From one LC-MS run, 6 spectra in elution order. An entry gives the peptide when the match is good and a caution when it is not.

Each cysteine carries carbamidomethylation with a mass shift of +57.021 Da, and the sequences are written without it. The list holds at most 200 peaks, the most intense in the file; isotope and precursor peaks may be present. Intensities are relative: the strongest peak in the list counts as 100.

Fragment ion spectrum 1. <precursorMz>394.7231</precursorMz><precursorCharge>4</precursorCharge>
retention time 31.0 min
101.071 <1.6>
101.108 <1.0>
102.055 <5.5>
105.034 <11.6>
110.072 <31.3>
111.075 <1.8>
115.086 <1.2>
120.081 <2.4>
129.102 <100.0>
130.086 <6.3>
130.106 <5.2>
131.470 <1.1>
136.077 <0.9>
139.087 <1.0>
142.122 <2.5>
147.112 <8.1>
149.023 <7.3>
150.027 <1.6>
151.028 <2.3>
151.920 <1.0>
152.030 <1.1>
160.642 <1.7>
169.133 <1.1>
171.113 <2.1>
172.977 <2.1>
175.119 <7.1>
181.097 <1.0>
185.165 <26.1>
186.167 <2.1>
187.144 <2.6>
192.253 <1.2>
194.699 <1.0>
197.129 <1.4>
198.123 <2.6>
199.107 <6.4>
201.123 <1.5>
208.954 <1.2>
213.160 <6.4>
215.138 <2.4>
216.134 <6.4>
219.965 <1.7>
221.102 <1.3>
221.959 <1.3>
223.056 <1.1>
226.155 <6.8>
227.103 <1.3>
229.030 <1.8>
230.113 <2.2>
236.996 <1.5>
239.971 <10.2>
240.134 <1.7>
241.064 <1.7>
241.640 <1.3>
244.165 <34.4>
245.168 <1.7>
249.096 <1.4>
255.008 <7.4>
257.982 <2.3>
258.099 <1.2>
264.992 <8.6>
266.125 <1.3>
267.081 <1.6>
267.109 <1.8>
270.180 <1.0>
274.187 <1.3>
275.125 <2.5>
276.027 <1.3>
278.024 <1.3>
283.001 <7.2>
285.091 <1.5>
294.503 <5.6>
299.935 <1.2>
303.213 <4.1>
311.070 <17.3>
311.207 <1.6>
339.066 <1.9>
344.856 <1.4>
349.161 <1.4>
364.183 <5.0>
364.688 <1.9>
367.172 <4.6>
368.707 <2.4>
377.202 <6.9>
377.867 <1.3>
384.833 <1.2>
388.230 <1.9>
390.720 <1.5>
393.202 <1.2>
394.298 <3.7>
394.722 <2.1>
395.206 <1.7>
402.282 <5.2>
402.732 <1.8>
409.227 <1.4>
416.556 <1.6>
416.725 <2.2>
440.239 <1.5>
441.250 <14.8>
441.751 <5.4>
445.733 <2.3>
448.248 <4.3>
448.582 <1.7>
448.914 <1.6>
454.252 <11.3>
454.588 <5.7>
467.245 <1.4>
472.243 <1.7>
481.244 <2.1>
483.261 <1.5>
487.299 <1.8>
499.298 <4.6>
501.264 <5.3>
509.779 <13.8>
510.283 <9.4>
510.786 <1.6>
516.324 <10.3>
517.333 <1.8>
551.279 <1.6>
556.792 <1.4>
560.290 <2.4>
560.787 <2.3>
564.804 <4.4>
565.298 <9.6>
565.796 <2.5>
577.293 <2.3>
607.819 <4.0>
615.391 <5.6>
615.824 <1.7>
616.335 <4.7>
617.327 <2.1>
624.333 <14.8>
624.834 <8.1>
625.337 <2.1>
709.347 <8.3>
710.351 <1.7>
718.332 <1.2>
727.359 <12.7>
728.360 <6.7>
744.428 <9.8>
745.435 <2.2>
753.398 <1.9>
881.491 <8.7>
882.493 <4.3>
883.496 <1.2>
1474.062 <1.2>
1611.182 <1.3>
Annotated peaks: 101.071 [Imm-Q], 101.108 [Imm-K], 102.055 [Imm-E], 110.072 [Imm-H], 111.075 [Imm-H 13C], 129.102 [y1-H2O+], 130.086 [y1-NH3+], 130.106 [y1-H2O+ 13C], 147.112 [y1+], 198.123 [b2-H2O+], 199.107 [b2-NH3+], 216.134 [b2+], 294.503 [y7+++], 303.213 [y2+], 311.207 [b3-H2O+], 349.161 [int. TQH-H2O], 367.172 [int. TQH], 394.722 [p++++], 402.282 [y3+], 416.556 [y10+++], 416.725 [b7++], 441.250 [y7++], 441.751 [y7++ 13C], 454.252 [y11+++], 454.588 [y11+++ 13C], 472.243 [b8-H2O++], 481.244 [b8++], 499.298 [y4-NH3+], 501.264 [y8-NH3++], 509.779 [y8++], 510.283 [y8++ 13C], 510.786 [y8++ 13C2], 516.324 [y4+], 564.804 [y9-H2O++], 565.298 [y9-NH3++], 565.796 [y9-NH3++ 13C], 615.391 [y5+], 615.824 [y10-NH3++], 624.333 [y10++], 624.834 [y10++ 13C], 625.337 [y10++ 13C2], 744.428 [y6+], 745.435 [y6+ 13C], 881.491 [y7+], 882.493 [y7+ 13C], 883.496 [y7+ 13C2]
Matches: {"SKLTQHHEVNVRK": "99%"}

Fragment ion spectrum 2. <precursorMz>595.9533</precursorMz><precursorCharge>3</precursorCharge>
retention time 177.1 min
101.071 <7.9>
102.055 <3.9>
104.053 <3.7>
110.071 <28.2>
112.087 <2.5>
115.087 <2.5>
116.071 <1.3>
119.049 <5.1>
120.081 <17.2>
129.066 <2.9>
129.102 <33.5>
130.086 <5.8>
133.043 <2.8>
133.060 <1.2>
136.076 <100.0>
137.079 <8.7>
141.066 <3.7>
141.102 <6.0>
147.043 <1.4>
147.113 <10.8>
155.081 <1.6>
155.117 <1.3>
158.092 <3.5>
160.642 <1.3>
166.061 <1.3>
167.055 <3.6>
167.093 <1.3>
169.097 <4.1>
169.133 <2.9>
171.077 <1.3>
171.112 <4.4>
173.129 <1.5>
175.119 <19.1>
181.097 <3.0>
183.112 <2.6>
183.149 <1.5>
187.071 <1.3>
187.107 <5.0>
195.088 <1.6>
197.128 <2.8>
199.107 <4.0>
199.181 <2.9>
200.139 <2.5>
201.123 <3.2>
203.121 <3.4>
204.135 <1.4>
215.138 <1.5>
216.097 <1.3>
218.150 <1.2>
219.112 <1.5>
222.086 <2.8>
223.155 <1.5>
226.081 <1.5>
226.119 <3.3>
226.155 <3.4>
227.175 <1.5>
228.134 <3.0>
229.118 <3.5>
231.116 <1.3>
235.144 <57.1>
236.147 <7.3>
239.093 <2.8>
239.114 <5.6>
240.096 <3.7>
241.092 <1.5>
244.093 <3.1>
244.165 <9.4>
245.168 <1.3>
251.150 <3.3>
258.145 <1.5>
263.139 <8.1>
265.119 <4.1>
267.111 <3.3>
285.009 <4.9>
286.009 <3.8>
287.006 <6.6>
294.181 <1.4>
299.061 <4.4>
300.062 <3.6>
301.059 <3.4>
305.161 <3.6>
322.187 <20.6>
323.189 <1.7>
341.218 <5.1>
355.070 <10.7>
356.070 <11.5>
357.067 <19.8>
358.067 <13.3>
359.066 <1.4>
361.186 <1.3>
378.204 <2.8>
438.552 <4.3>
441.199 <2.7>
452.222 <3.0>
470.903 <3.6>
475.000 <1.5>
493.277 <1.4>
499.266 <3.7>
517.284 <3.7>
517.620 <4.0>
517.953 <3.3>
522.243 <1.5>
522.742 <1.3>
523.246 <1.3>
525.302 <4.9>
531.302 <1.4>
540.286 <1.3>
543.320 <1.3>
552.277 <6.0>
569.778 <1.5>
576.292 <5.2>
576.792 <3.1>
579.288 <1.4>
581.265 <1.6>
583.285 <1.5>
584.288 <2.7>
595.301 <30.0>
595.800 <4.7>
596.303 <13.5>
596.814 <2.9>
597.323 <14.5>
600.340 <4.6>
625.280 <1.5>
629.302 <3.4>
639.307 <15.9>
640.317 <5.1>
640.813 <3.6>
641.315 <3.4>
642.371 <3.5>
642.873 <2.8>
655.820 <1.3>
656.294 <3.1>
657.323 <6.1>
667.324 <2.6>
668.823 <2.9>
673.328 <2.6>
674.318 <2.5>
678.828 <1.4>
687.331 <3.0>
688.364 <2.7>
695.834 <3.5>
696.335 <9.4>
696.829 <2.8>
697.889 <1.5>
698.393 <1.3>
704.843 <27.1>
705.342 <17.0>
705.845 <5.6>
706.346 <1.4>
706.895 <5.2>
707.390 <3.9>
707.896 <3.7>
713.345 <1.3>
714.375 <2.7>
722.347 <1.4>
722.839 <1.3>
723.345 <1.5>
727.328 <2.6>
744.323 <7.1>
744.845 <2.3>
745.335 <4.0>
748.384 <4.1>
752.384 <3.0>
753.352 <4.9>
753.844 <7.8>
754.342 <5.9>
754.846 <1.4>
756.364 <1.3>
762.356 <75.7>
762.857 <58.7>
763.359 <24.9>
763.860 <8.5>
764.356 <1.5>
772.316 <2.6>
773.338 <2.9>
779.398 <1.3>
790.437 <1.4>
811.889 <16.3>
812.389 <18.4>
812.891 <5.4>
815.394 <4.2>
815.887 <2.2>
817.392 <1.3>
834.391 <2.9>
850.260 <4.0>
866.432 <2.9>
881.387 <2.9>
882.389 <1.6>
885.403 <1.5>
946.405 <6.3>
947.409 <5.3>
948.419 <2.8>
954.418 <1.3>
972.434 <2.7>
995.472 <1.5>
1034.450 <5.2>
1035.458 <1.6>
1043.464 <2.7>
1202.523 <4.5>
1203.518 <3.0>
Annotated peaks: 101.071 [Imm-Q], 102.055 [Imm-E], 112.087 [Imm-R-NH3], 120.081 [Imm-F], 136.076 [Imm-Y], 137.079 [Imm-Y 13C], 158.092 [y1-NH3+], 173.129 [int. IS-CO], 175.119 [y1+], 183.112 [int. IS-H2O], 200.139 [int. NI-CO], 201.123 [int. IS], 216.097 [int. DQ-CO], 226.119 [y3++], 228.134 [int. NI], 235.144 [a2+], 236.147 [a2+ 13C], 244.093 [int. DQ], 263.139 [b2+], 305.161 [y2-NH3+], 322.187 [y2+], 323.189 [y2+ 13C], 552.277 [y4+], 576.292 [y9++], 576.792 [y9++ 13C], 639.307 [y5+], 695.834 [y11-H2O++], 696.335 [y11-NH3++], 704.843 [y11++], 705.342 [y11++ 13C], 705.845 [y11++ 13C2], 706.346 [y11++ 13C3], 753.352 [y12-H2O++], 753.844 [y12-NH3++], 754.342 [y12-NH3++ 13C], 754.846 [y12-NH3++ 13C2], 762.356 [y12++], 762.857 [y12++ 13C], 763.359 [y12++ 13C2], 763.860 [y12++ 13C3], 811.889 [y13++], 812.389 [y13++ 13C], 812.891 [y13++ 13C2], 866.432 [y7+], 995.472 [y8+], 1034.450 [b8+], 1035.458 [b8+ 13C]
Matches: {"YVDQERENISTEFR": "99%"}

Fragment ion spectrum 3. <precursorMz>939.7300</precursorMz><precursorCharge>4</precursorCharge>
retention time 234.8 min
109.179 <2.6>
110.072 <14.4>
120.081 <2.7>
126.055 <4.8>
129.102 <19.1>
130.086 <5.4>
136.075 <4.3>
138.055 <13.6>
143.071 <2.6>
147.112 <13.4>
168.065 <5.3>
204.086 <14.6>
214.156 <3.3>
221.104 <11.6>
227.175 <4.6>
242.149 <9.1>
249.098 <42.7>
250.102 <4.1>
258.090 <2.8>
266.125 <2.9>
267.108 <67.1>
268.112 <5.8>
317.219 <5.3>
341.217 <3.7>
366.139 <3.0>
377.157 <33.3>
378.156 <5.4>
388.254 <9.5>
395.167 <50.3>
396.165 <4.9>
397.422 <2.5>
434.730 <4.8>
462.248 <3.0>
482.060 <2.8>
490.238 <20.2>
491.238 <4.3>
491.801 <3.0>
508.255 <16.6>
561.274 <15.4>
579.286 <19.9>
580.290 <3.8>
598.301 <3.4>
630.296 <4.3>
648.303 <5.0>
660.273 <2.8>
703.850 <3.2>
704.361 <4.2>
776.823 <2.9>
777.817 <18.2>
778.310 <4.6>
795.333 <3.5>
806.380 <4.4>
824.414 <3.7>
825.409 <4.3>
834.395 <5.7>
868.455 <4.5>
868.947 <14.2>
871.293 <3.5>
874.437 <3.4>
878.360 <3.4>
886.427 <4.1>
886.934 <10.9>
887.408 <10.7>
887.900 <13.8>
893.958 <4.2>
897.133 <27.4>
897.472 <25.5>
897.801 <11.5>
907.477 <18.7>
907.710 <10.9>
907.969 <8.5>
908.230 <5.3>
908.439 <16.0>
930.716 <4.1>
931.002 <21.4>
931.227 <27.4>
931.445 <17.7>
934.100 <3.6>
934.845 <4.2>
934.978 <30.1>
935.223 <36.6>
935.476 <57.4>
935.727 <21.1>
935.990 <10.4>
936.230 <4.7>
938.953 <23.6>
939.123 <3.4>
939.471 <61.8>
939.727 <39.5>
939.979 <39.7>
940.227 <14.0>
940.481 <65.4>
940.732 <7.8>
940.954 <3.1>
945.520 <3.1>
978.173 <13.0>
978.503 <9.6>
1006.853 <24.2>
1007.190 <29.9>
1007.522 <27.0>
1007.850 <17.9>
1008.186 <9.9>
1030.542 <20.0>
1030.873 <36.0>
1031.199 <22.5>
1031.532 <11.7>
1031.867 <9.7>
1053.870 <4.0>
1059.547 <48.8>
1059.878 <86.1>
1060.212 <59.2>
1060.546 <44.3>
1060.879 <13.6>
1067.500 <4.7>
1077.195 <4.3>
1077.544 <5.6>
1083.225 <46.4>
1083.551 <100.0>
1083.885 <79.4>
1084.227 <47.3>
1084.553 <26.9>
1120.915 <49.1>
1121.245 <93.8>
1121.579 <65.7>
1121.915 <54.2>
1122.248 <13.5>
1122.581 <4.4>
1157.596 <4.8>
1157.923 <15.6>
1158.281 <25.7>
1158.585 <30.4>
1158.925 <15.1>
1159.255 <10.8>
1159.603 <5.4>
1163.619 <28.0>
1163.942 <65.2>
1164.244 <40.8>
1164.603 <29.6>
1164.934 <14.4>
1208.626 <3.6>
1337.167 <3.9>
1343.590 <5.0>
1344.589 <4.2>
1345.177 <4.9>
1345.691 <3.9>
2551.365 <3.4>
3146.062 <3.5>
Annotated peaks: 110.072 [Imm-H], 129.102 [y1-H2O+], 130.086 [y1-NH3+], 147.112 [y1+], 242.149 [int. AGL], 249.098 [b2-H2O+], 250.102 [b2-H2O+ 13C], 267.108 [b2+], 268.112 [b2+ 13C], 317.219 [y3+], 377.157 [b3-H2O+], 388.254 [y4+], 395.167 [b3+], 490.238 [b4-H2O+], 491.238 [b4-H2O+ 13C], 508.255 [b4+], 561.274 [b5-H2O+], 579.286 [b5+], 580.290 [b5+ 13C], 648.303 [b6-H2O+], 806.380 [b8-H2O+], 935.223 [p-H2O++++], 935.476 [p-NH3++++], 935.727 [p-NH3++++ 13C], 939.727 [p++++], 939.979 [p++++ 13C], 940.227 [p++++ 13C2], 978.173 [y28+++], 978.503 [y28+++ 13C], 1337.167 [y26-NH3++]
Matches: {"EHQLASASELPLGSRPAPQ(+0.98)PPVPRPEHCEGAAAGLK": "30%", "EHQLASASELPLGSRPAPQPPVPRPEHCEGAAAGLK via the M+1 peak": "30%", "something else": "40%"}
The extra dalton could be deamidation or an isotope peak.

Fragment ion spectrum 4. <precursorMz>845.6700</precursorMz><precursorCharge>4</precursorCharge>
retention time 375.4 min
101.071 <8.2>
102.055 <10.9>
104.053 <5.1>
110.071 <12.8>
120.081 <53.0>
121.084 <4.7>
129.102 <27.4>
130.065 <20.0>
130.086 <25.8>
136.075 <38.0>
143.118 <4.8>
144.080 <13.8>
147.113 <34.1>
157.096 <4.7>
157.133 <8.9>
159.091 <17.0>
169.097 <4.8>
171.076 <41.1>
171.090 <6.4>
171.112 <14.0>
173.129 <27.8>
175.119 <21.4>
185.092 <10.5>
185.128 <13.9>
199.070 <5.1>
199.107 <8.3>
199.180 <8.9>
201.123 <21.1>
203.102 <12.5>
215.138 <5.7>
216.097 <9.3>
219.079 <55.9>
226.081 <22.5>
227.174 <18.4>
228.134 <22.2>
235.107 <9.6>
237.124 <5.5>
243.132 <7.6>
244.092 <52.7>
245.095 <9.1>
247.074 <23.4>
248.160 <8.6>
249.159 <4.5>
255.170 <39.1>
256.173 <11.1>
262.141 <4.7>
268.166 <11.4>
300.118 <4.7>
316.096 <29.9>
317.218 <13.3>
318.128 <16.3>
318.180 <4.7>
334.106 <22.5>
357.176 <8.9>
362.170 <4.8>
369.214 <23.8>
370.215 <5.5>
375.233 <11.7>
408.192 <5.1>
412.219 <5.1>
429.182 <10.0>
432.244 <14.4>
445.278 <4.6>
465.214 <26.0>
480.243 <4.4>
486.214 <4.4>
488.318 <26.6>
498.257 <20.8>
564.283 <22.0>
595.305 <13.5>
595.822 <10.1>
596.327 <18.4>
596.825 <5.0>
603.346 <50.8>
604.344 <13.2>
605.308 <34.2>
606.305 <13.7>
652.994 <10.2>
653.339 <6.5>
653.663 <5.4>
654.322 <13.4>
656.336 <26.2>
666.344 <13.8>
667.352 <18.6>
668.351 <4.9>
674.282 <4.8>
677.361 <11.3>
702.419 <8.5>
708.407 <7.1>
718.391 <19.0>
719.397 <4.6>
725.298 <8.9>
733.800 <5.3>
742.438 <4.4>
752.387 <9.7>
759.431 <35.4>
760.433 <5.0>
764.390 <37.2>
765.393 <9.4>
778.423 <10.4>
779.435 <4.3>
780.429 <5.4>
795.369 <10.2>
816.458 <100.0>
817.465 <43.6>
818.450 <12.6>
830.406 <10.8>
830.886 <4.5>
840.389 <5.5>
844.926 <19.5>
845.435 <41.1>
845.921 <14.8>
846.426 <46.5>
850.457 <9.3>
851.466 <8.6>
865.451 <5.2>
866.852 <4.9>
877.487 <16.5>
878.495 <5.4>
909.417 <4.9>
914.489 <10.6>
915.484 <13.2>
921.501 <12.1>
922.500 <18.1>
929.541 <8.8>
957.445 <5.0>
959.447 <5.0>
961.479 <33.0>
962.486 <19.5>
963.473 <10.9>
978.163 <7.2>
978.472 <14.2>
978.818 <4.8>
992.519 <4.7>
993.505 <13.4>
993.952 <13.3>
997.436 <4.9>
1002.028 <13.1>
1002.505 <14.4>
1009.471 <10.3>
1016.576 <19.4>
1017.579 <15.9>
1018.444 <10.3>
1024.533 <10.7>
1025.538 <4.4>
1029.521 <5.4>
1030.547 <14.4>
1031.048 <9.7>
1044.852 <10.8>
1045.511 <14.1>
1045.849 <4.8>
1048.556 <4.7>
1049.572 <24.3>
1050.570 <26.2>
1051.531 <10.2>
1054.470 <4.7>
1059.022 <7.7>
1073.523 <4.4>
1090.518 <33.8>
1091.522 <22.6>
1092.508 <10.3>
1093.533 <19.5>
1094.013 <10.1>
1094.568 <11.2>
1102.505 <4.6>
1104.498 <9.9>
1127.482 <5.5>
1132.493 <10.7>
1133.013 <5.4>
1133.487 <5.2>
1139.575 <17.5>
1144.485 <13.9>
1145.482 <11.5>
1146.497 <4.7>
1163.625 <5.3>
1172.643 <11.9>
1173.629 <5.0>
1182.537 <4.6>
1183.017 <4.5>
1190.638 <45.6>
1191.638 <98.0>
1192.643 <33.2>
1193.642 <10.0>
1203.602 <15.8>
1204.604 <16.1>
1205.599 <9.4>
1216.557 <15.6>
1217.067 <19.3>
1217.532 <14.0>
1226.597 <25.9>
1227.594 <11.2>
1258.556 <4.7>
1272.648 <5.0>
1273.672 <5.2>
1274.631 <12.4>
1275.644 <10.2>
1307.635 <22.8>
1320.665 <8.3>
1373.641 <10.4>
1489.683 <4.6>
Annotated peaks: 101.071 [Imm-Q], 102.055 [Imm-E], 104.053 [Imm-M], 110.071 [Imm-H], 120.081 [Imm-F], 121.084 [Imm-F 13C], 175.119 [y1+], 219.079 [a2+], 228.134 [int. LGG], 247.074 [b2+], 316.096 [b3-H2O+], 334.106 [b3+], 375.233 [y3+], 429.182 [b4-H2O+], 488.318 [y4+], 603.346 [y5+], 604.344 [y5+ 13C], 702.419 [y6+], 759.431 [y7+], 760.433 [y7+ 13C], 816.458 [y8+], 817.465 [y8+ 13C], 929.541 [y9+], 978.163 [y27+++], 1016.576 [y10+], 1017.579 [y10+ 13C], 1044.852 [y29+++], 1132.493 [b20++], 1172.643 [y12+], 1190.638 [y22-H2O++], 1216.557 [b22-H2O++], 1217.067 [b22-H2O++ 13C]
Matches: {"DMSISNTTMDEFRQHLQATGVSLGGVDLTVR via the M+1 peak": "50%", "DMSISN(+0.98)TTMDEFRQHLQATGVSLGGVDLTVR": "15%", "DMSISNTTMDEFRQHLQ(+0.98)ATGVSLGGVDLTVR": "10%", "DMSISNTTMDEFRQ(+0.98)HLQATGVSLGGVDLTVR": "10%"}

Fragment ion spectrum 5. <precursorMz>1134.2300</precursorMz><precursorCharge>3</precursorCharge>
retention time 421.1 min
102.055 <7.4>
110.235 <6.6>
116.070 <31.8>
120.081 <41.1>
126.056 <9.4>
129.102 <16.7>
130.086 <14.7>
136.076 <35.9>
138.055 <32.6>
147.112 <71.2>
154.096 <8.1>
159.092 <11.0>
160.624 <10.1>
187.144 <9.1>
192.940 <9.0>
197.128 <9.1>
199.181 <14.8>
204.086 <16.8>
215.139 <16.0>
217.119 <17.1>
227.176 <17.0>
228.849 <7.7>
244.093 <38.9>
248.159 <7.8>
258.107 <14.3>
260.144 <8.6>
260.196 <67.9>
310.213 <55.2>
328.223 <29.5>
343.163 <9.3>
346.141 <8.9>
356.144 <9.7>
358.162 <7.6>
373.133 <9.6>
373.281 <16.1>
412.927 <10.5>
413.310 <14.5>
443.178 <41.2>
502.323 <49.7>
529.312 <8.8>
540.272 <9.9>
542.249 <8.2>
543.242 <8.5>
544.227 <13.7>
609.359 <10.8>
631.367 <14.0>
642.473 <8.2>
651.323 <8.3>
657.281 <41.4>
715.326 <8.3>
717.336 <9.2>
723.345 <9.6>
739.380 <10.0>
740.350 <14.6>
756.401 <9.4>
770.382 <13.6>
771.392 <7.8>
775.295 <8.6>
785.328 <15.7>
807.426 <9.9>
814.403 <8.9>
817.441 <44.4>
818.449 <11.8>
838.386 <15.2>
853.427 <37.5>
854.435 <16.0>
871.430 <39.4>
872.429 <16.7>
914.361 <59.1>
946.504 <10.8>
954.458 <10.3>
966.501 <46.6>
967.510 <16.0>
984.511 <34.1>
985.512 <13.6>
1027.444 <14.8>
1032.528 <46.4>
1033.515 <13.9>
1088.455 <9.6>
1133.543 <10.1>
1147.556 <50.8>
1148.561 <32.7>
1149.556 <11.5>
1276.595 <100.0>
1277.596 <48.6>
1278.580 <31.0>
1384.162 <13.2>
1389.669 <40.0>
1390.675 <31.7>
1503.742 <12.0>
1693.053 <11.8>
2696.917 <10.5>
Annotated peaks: 102.055 [Imm-E], 129.102 [y1-H2O+], 130.086 [y1-NH3+], 147.112 [y1+], 159.092 [Imm-W], 187.144 [y3++], 197.128 [b2-H2O+], 199.181 [int. II-CO], 215.139 [b2+], 227.176 [int. II], 244.093 [int. DQ], 258.107 [int. QE], 260.196 [y2+], 310.213 [b3-H2O+], 328.223 [b3+], 343.163 [int. VDQ], 358.162 [int. EDL], 373.133 [int. DQE], 373.281 [y3+], 443.178 [int. PSEE], 502.323 [y4+], 609.359 [b6-H2O+], 631.367 [y5+], 756.401 [b7+], 817.441 [y6+], 818.449 [y6+ 13C], 853.427 [b8-H2O+], 854.435 [b8-H2O+ 13C], 871.430 [b8+], 872.429 [b8+ 13C], 966.501 [b9-H2O+], 967.510 [b9-H2O+ 13C], 984.511 [b9+], 985.512 [b9+ 13C], 1032.528 [y8+], 1147.556 [y9+], 1148.561 [y9+ 13C], 1149.556 [y9+ 13C2], 1276.595 [y10+], 1277.596 [y10+ 13C], 1389.669 [y11+], 1390.675 [y11+ 13C]
Matches: {"LTIIGEEDLPSEEVDQELIEDSQWEEILK via the M+1 peak": "90%"}

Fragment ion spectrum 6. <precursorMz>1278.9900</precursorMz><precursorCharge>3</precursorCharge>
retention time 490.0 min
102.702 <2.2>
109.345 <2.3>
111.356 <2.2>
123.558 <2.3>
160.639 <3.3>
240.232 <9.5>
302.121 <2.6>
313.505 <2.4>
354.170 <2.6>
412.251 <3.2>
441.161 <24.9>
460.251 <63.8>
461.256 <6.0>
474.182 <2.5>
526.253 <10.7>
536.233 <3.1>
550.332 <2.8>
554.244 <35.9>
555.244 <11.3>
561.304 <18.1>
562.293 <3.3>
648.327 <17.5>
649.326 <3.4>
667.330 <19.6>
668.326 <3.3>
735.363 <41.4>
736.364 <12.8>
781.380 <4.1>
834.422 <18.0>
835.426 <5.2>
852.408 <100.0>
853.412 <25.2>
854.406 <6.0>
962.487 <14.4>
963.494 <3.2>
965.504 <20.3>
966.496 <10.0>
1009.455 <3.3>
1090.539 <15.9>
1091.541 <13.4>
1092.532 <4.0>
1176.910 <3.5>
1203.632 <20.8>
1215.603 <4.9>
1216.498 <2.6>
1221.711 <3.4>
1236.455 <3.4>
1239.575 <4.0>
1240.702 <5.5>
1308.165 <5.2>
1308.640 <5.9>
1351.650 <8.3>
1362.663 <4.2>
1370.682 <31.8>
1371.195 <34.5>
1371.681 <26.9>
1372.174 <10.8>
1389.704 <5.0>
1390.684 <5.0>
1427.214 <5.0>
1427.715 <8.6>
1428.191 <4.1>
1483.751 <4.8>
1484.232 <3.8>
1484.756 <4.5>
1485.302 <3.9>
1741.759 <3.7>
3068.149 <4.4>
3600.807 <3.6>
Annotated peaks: 412.251 [int. ILNA], 441.161 [b4-NH3+], 460.251 [y4+], 461.256 [y4+ 13C], 474.182 [int. EDTQ], 554.244 [b5-NH3+], 555.244 [b5-NH3+ 13C], 561.304 [y5+], 648.327 [y6+], 649.326 [y6+ 13C], 667.330 [b6-NH3+], 735.363 [y7+], 736.364 [y7+ 13C], 781.380 [b7-NH3+], 834.422 [y8+], 835.426 [y8+ 13C], 852.408 [b8-NH3+], 853.412 [b8-NH3+ 13C], 962.487 [y9+], 963.494 [y9+ 13C], 965.504 [b9-NH3+], 1090.539 [y10+], 1091.541 [y10+ 13C], 1203.632 [y11+], 1308.165 [b22-NH3++], 1370.682 [y23++], 1371.195 [y23++ 13C], 1389.704 [y12+], 1427.214 [y24++], 1427.715 [y24++ 13C], 1483.751 [y25++]
Matches: {"QAEEILNAILPPREWVEDTQLWIQQVSSTPSTR": "90%"}

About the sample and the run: The sample was sourced from Homo sapiens. Conditions of this sample: material: ejaculated spermatozoa. Peptides were produced with trypsin as the protease. Fragment ions were generated by HCD.